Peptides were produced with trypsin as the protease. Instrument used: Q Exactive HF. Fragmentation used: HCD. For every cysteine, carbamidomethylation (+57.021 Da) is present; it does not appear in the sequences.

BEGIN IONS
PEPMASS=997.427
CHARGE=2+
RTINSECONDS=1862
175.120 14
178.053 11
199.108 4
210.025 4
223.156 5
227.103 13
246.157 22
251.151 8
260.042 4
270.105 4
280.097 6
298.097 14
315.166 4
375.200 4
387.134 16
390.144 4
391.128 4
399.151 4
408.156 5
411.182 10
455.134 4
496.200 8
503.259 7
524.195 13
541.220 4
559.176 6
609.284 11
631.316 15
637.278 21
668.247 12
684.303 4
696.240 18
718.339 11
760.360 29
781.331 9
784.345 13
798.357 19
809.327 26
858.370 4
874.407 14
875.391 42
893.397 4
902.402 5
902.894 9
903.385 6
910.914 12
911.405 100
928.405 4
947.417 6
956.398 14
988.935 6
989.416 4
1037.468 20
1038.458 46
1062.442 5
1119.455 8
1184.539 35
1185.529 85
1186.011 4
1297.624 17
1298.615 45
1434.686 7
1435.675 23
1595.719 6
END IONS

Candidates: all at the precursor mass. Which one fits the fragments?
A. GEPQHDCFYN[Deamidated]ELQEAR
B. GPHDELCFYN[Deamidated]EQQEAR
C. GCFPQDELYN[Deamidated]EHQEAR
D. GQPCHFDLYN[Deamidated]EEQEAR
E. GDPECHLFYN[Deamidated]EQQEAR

Answer: E
Number of matched b and y ions: 4 for A, 12 for B, 4 for C, 4 for D and 22 for E.

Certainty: very strong
Assignments:
y1 175.120
int(PE-CO) 199.108
int(HL-CO) 223.156
int(PE) 227.103
y2 246.157
int(HL) 251.151
b3 270.105
int(CH) 298.097
y3 375.200
int(PEC) 387.134
b4 399.151
int(CHL) 411.182
y4 503.259
int(PECH) 524.195
b5 559.176
y5 631.316
int(PECHL) 637.278
a6 668.247
b6 696.240
y11++ 718.339
y6 760.360
a7 781.331
int(PECHLF) 784.345
y12++ 798.357
b7 809.327
y7-NH3 858.370
y7 875.391
y14-H2O++ 902.402
y14-NH3++ 902.894
y14++ 911.405
a8 928.405
b8 956.398
y8 1038.458
b9 1119.455
y9 1185.529
y10 1298.615
y11 1435.675
y12 1595.719